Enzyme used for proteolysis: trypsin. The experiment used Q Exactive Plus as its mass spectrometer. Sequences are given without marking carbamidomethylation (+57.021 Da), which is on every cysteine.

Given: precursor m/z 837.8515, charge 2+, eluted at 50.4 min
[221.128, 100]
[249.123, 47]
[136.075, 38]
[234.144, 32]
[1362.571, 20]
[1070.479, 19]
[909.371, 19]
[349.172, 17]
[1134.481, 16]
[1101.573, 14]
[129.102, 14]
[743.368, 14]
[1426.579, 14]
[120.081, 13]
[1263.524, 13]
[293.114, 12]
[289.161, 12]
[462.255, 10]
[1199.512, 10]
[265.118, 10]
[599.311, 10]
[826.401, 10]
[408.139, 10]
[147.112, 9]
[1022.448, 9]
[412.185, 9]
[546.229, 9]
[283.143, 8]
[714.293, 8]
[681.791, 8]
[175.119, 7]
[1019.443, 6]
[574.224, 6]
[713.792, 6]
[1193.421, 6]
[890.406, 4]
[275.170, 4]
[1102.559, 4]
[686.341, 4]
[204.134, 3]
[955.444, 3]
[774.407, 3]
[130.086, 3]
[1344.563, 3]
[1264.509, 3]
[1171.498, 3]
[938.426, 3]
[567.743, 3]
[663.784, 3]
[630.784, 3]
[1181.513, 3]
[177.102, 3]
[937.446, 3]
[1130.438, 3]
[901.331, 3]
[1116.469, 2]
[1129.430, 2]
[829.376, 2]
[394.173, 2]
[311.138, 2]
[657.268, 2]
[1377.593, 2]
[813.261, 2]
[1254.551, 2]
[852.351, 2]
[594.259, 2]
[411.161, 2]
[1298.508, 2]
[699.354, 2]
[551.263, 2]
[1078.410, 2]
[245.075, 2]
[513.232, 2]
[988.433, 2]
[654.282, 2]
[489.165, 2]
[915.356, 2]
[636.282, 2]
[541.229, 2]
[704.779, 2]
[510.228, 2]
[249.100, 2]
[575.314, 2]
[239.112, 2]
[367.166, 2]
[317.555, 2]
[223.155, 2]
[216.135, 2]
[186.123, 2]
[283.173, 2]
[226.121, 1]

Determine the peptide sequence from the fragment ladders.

The neutral mass calculated from the precursor m/z 837.8515 and charge 2+ is 1673.688 Da.

Series: y; read from: C-terminus; start: water plus a proton (19.018):
y1 147.112: +128.094 = K
y2 234.144: +87.032 = S
y3 349.172: +115.028 = D
y4 462.255: +113.083 = L/I
y5 599.311: +137.056 = H
y6 686.341: +87.030 = S
y7 743.368: +57.027 = G
y8 890.406: +147.038 = M(+15.99)
y9 1019.443: +129.037 = E
y10 1134.481: +115.038 = D
y11 1263.524: +129.043 = E
y12 1426.579: +163.055 = Y
Interval from the last y ion to the full peptide (MH+): 248.12 = maybe F + T; order not shown

Take a proton (1.007) as the start and read the b series from the N-terminus:
b2 249.123: +248.116 = maybe F + T; order not shown
b3 412.185: +163.062 = Y
b4 541.229: +129.044 = E

That gives (248.116 Da)YEDEM[+15.9949]GSHLDSK; these steps do not settle the rest. I and L are not distinguished.

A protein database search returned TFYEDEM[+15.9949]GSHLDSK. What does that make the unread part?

248.116 Da is TF, whose residues add up to 248.116.
Its calculated mass is 1673.688 Da, and the precursor gives 1673.688.

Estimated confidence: 0.99
Peak identities:
  221.128 a2
  249.123 b2
  136.075 Imm-Y
  234.144 y2
  1362.571 y12-64
  1070.479 y10-64
  349.172 y3
  1134.481 y10
  129.102 y1-18
  743.368 y7
  1426.579 y12
  120.081 Imm-F
  1263.524 y11
  293.114 int. YE
  462.255 y4
  1199.512 y11-64
  265.118 int. YE-28
  599.311 y5
  826.401 y8-64
  408.139 int. YED
  147.112 y1
  412.185 b3
  283.143 int. FY-28
  714.293 y12(2+) M+1
  681.791 y12-64(2+)
  1019.443 y9
  713.792 y12(2+)
  890.406 y8
  686.341 y6
  955.444 y9-64
  130.086 y1-17
  567.743 y10(2+)
  1116.469 y10-18
  394.173 b3-18
  311.138 int. FY
  245.075 int. ED
  513.232 a4
  541.229 b4
  704.779 y12-18(2+)
  510.228 y9(2+)
  216.135 y2-18